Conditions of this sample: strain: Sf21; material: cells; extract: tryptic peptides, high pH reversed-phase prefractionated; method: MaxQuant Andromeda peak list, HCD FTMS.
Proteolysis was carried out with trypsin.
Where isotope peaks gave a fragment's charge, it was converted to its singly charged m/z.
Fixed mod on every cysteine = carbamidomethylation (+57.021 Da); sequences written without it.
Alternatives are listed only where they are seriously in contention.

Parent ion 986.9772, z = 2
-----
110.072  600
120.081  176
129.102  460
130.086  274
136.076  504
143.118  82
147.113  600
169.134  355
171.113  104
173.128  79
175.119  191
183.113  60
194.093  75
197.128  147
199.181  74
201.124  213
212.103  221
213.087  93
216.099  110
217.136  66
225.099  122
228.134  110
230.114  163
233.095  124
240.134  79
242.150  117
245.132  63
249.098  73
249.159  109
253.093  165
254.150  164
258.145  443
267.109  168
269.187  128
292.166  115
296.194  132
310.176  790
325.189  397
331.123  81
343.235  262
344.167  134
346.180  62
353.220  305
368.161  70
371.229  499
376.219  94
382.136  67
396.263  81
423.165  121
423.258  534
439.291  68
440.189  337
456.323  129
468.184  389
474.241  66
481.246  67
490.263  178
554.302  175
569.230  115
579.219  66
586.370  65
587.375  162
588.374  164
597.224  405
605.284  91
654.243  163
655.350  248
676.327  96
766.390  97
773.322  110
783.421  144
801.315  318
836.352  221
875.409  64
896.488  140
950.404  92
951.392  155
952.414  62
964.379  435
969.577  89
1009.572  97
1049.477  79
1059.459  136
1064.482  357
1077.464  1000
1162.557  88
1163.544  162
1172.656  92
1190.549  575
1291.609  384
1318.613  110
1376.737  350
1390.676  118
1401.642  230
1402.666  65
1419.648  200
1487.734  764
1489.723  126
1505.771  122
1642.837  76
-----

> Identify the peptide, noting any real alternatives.
TNDHEGFYLIQTMLYK 99%

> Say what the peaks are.
m/z 110.072: H immonium
m/z 120.081: F immonium
m/z 129.102: y1-18
m/z 130.086: y1-17
m/z 136.076: Y immonium
m/z 147.113: y1
m/z 212.103: int(QT-18)
m/z 216.099: b2
m/z 217.136: int(ML-28)
m/z 225.099: int(DH-28)
m/z 230.114: int(QT)
m/z 233.095: int(TM)
m/z 242.150: int(IQ)
m/z 245.132: int(ML)
m/z 249.098: int(HE-18)
m/z 253.093: int(DH)
m/z 267.109: int(HE)
m/z 292.166: y2-18
m/z 310.176: y2
m/z 331.123: b3
m/z 346.180: int(TML)
m/z 368.161: int(GFY)
m/z 382.136: int(DHE)
m/z 423.258: y3
m/z 440.189: a4
m/z 468.184: b4
m/z 474.241: int(IQTM)
m/z 481.246: int(GFYL)
m/z 554.302: y4
m/z 569.230: a5
m/z 579.219: b5-18
m/z 597.224: b5
m/z 654.243: b6
m/z 655.350: y5
m/z 766.390: y6-17
m/z 773.322: a7
m/z 783.421: y6
m/z 801.315: b7
m/z 896.488: y7
m/z 964.379: b8
m/z 1009.572: y8
m/z 1059.459: b9-18
m/z 1077.464: b9
m/z 1162.557: a10
m/z 1172.656: y9
m/z 1190.549: b10
m/z 1318.613: b11
m/z 1376.737: y11
m/z 1401.642: b12-18
m/z 1419.648: b12
m/z 1487.734: y12-18
m/z 1505.771: y12
m/z 1642.837: y13

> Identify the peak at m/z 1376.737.
Assignment for m/z 1376.737: y11, i.e. the last 11 residues (GFYLIQTMLYK), charge 1+.